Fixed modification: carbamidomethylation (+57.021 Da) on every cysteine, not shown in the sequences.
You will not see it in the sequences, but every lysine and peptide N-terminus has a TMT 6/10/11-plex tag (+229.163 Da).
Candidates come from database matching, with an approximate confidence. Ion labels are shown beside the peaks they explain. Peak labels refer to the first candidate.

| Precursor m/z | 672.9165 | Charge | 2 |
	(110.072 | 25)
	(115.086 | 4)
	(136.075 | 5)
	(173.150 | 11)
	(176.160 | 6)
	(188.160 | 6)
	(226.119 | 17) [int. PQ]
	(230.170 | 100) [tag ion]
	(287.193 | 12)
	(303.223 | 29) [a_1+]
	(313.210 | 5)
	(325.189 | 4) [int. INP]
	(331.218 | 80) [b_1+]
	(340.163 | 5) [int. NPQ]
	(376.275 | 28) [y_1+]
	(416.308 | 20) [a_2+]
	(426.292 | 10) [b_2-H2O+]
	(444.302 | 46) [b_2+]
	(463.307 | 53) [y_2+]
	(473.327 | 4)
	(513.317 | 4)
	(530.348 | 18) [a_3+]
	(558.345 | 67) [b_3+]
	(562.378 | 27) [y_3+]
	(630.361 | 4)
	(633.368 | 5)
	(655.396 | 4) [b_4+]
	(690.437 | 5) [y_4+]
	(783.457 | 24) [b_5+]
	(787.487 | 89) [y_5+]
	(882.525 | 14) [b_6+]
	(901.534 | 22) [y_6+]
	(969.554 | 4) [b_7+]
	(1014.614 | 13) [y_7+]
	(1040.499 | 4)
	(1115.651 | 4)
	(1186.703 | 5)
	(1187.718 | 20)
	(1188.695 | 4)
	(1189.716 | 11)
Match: TINPQVSK
Probability: 99%
Modified residues: only the fixed ones | Chemical formula: C54[13C]8H107N13[15N]2O17 | Theoretical neutral mass: 1343.8178 Da | Explained intensity: 83% | Cleavages seen: 7 of 7 | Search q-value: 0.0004 | Protein's organism: Homo sapiens

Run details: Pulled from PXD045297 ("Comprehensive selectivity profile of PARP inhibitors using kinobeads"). Species: Homo sapiens. Recorded for this sample: material: lysate mix of HEK293, K-562, HepG2 cells and placenta; method: kinobeads pull-down, TMT labelled. Proteolysis was carried out with trypsin.